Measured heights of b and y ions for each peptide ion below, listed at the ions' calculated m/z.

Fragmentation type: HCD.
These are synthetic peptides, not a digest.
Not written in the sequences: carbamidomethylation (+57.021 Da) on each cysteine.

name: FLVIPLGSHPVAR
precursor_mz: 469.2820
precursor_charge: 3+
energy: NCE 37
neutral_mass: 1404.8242
mz_array: [175.119,261.160,290.172,333.688,360.228,362.198,418.741,442.277,467.267,579.336,666.368,723.390,836.474,933.526]
intensity_array: [27,85,9,4,9,18,36,99,82,24,11,100,45,55]
annotation: ["y1","b2","y5(2+)","y6(2+)","b3","y7(2+)","y8(2+)","y4","y9(2+)","y5","y6","y7","y8","y9"]

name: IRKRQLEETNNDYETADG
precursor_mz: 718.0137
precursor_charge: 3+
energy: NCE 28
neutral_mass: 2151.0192
mz_array: [191.066,262.103,363.151,462.791,527.312,634.857,691.879,749.392,830.924,895.445,945.969,981.487]
intensity_array: [22,5,5,2,2,7,8,100,41,75,13,21]
annotation: ["y2","y3","y4","b7(2+)","b8(2+)","b10(2+)","b11(2+)","b12(2+)","b13(2+)","b14(2+)","b15(2+)","b16(2+)"]

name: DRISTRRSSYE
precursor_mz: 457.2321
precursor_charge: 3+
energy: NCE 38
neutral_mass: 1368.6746
mz_array: [148.060,236.629,272.135,311.124,365.204,385.219,449.723,472.251,486.770,493.239,530.286,549.781,573.299,611.818,641.289]
intensity_array: [94,3,30,22,6,27,5,11,9,49,8,100,6,6,9]
annotation: ["y1","b4(2+)","b2","y2","b6(2+)","b3","y7(2+)","b4","b8(2+)","y8(2+)","b9(2+)","y9(2+)","b5","b10(2+)","y5"]

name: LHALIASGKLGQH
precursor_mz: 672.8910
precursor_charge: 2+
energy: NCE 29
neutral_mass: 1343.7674
mz_array: [156.077,251.150,284.135,322.187,341.157,435.271,454.241,547.819,548.355,582.336,595.356,616.349,619.393,639.357,706.425,726.389,763.446,797.426,891.541,910.510,1004.625,1023.595,1061.647,1094.632,1189.705]
intensity_array: [35,100,1,81,10,49,10,9,34,5,2,37,15,15,6,28,2,60,4,42,4,30,2,62,11]
annotation: ["y1","b2","y2","b3","y3","b4","y4","y11(2+)","b5","y5","b12(2+)","y12(2+)","b6","y6","b7","y7","b8","y8","b9","y9","b10","y10","b11","y11","b12"]

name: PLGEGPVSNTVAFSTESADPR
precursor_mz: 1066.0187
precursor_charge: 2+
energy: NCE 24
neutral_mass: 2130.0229
mz_array: [175.119,211.144,268.166,272.172,387.199,397.208,454.230,458.236,545.268,551.282,650.351,674.310,737.383,775.358,839.408,851.426,862.390,867.918,932.440,952.473,960.950,1009.458,1017.492,1051.542,1080.496,1122.579,1179.564,1269.647,1280.612,1356.679,1394.655,1481.687,1586.770,1677.808,1734.829,1859.866]
intensity_array: [2,3,3,100,2,8,3,1,4,1,7,1,3,2,1,1,8,2,1,3,6,7,1,4,10,2,3,2,3,1,4,6,1,2,3,9]
annotation: ["y1","b2","b3","y2","y3","b4","b5","y4","y5","b6","b7","y6","b8","y7","y16(2+)","b9","y8","y17(2+)","y18(2+)","b10","y19(2+)","y9","y20(2+)","b11","y10","b12","y11","b13","y12","b14","y13","y14","b16","y16","y17","b19"]

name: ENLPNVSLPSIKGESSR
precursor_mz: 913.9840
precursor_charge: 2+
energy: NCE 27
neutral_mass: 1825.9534
mz_array: [175.119,244.093,262.151,349.183,357.177,478.226,535.247,537.301,568.273,580.817,630.351,663.342,667.341,687.373,735.899,754.373,776.426,792.441,849.463,863.458,867.457,960.511,1073.595,1160.627,1259.695,1373.738,1470.791]
intensity_array: [3,29,1,7,9,2,12,1,2,1,4,9,7,1,100,5,2,15,8,4,8,81,15,39,7,7,29]
annotation: ["y1","b2","y2","y3","b3","y4","y5","y10(2+)","b5","y11(2+)","y12(2+)","y6","b6","y13(2+)","y14(2+)","b7","y7","y15(2+)","y16(2+)","y8","b8","y9","y10","y11","y12","y13","y14"]

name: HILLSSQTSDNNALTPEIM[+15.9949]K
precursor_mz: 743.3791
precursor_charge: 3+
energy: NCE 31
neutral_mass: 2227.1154
mz_array: [147.113,251.150,294.148,317.167,364.234,367.691,407.232,424.233,440.748,477.318,536.275,564.350,598.799,631.308,633.328,651.382,655.820,691.339,734.375,779.441,847.459,880.489,918.496,967.521,1032.539,1082.548,1196.591,1381.671]
intensity_array: [13,48,24,7,21,4,15,2,9,28,5,13,4,6,100,8,22,52,62,19,40,10,15,6,7,9,5,5]
annotation: ["y1","b2","y2","y5(2+)","b3","y6(2+)","y3","y7(2+)","b8(2+)","b4","y4","b5","b11(2+)","y11(2+)","y5","b6","b12(2+)","b13(2+)","y6","b7","y7","b8","y8","b9","y9","b10","b11","b13"]

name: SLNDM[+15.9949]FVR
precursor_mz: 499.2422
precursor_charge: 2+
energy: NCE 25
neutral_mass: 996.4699
mz_array: [175.119,201.123,274.187,284.649,315.166,342.163,399.184,421.256,430.193,455.726,568.291,577.229,683.318,724.297,797.361,823.365,910.445]
intensity_array: [17,43,5,1,3,2,25,9,2,9,11,1,23,1,100,1,1]
annotation: ["y1","b2","y2","y4(2+)","b3","y5(2+)","y6(2+)","y3","b4","y7(2+)","y4","b5","y5","b6","y6","b7","y7"]

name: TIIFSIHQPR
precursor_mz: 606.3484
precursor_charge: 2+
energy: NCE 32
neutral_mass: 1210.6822
mz_array: [175.119,215.139,272.172,325.690,328.223,369.206,400.230,442.741,499.283,537.289,555.825,562.324,650.373,737.405,884.474,940.525,997.558]
intensity_array: [10,91,26,3,25,14,19,37,49,44,4,3,24,74,100,2,73]
annotation: ["y1","b2","y2","y5(2+)","b3","y6(2+)","y3","y7(2+)","y8(2+)","y4","y9(2+)","b5","y5","y6","y7","b8","y8"]

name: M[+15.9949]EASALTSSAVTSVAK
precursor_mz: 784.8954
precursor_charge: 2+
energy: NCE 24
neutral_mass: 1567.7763
mz_array: [147.113,218.150,277.085,317.218,348.122,404.250,435.154,505.298,506.192,604.366,619.276,646.856,675.404,711.378,720.323,762.436,807.355,849.468,894.387,950.515,965.424,1063.599,1134.636,1165.541,1221.668,1252.573,1292.706,1351.641,1421.748]
intensity_array: [3,14,72,5,90,13,30,23,28,12,39,2,13,1,16,26,4,55,2,100,2,64,35,2,57,1,31,1,2]
annotation: ["y1","y2","b2","y3","b3","y4","b4","y5","b5","y6","b6","y14(2+)","y7","y15(2+)","b7","y8","b8","y9","b9","y10","b10","y11","y12","b12","y13","b13","y14","b14","y15"]